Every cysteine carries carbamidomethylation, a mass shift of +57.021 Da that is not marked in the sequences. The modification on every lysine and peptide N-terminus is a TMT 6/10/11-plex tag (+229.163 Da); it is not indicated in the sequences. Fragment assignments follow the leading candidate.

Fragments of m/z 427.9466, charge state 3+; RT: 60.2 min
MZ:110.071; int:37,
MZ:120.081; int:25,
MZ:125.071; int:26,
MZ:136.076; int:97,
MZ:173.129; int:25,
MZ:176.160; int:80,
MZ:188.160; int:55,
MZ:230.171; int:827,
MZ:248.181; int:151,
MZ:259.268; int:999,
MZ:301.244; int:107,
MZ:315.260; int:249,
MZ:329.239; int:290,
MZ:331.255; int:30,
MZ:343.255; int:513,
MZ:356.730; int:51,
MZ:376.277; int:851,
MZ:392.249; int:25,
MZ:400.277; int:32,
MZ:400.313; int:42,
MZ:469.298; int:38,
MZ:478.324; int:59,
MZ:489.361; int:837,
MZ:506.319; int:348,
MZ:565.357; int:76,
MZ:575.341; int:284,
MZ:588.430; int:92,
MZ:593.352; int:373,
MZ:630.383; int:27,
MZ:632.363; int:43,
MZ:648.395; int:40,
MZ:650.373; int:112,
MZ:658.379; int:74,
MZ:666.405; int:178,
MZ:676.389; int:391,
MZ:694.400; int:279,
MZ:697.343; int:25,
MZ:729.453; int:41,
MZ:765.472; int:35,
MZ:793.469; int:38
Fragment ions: y(1) = 376.28, y(2) = 489.36, y(3) = 588.43, b(1) = 343.26, b(2) = 506.32, b(3) = 593.35, b(4) = 694.40, b(5) = 793.47, b(3)-H2O = 575.34, b(4)-H2O = 676.39, a(1) = 315.26, a(2) = 478.32, a(3) = 565.36, a(4) = 666.41, a(5) = 765.47, immonium Y = 136.08, whole tag = 230.17
Assignment: IYSTVLK
Conf.: 90%
Mods: only the fixed ones
Monoisotopic mass: 1280.8110 Da
Species: Bacillus subtilis
Observed mass: 1280.818 Da

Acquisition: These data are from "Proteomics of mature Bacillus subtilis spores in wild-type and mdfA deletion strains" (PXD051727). The sample was prepared from Bacillus subtilis PY79. Experimental condition: strain: PY79; material: mature spores; extract: high pH reversed-phase peptide fraction; fraction: 7. The proteins had been digested by trypsin. Data acquired on Orbitrap Fusion.